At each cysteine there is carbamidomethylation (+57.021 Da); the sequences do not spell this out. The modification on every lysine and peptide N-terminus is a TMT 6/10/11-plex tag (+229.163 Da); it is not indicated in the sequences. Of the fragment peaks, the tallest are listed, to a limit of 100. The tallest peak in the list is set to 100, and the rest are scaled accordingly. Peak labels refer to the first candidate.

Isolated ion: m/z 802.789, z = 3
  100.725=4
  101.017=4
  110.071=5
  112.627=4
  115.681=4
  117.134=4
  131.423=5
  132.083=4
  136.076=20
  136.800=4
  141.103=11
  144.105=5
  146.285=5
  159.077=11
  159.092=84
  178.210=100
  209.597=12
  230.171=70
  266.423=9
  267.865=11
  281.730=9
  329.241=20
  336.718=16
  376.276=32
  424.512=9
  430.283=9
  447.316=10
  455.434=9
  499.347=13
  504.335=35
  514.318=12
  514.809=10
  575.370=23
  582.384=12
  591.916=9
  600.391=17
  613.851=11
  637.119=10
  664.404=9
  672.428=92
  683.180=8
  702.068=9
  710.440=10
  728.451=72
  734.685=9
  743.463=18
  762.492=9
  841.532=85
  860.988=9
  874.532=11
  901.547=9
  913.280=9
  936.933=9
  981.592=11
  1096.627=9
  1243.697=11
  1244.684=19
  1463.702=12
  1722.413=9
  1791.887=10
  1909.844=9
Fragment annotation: 376.276: y1, 447.316: y2, 504.335: y3, 575.370: y4, 672.428: y5, 336.718: y5^2, 743.463: y6, 901.547: y8, 329.241: b1, 499.347: b3, 600.391: b4, 728.451: b5, 841.532: b6, 1243.697: b9, 430.283: y2-NH3, 582.384: b4-H2O, 710.440: b5-H2O, 159.077: internal-GT, 136.076: immonium Y, 159.092: immonium W, 230.171: whole tag
Candidates, best first:
1. VLGTQLWTDVYSAAPAGAK, 99%
Molecular formula: C105[13C]8H178N24[15N]2O31
Monoisotopic mass: 2405.3360 Da
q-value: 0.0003
Protein: Protein-arginine deiminase type-2 (Padi2, Q08642)
Position in protein: 28-46
Specificity: one end was not made by the enzyme
Order not shown by the fragments: L2-G3, W7-D9, V10-Y11, S12-A13

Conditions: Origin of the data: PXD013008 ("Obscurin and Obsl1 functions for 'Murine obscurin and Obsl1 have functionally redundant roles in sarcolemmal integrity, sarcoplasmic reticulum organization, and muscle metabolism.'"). The specimen is from Mus musculus. Sample conditions: run type: fraction series; material: soleus muscle. The protein sample was treated with trypsin for digestion. The instrument in this experiment was LTQ Orbitrap Elite; ions were fragmented by HCD.